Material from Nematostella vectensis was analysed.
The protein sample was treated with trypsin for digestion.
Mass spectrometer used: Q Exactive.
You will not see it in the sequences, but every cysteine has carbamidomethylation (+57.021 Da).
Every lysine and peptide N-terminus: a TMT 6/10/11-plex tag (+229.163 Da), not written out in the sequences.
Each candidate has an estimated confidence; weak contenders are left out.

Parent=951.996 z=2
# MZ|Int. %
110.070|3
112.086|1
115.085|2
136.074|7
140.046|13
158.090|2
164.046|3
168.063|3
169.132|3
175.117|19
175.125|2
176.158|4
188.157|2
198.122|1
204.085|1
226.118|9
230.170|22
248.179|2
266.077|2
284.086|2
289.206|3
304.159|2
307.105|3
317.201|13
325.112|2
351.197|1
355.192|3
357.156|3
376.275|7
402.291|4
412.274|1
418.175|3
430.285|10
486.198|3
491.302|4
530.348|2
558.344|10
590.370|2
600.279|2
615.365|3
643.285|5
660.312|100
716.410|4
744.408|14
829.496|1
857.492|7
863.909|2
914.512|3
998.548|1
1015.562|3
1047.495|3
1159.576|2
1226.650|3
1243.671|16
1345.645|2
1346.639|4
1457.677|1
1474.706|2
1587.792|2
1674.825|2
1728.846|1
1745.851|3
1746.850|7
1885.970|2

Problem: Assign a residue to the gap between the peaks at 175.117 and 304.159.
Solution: They sit 129.042 apart, and that matches glutamate (E) (residue mass 129.043).

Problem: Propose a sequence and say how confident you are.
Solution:
1. SLQGEIGTLDPQMER: almost certain

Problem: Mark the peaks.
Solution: immonium R-NH3 112.086 | y1-NH3 158.090 | y1 175.117 | internal PQ-CO 198.122 | internal PQ 226.118 | whole tag 230.170 | a1 289.206 | y2 304.159 | b1 317.201 | internal PQM 357.156 | a2 402.291 | b2-H2O 412.274 | y3-NH3 418.175 | b2 430.285 | internal PQME 486.198 | a3 530.348 | b3 558.344 | b4 615.365 | y5-NH3 643.285 | y5 660.312 | a5 716.410 | b5 744.408 | a6 829.496 | b6 857.492 | b7 914.512 | b8 1015.562 | y10 1159.576 | b10-NH3 1226.650 | b10 1243.671 | y12 1345.645

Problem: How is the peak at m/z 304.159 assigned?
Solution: Peak m/z 304.159 -> y2: the last 2 residues (ER), charge 1+.

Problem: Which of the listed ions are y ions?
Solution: y1, y2, y5, y10 and y12.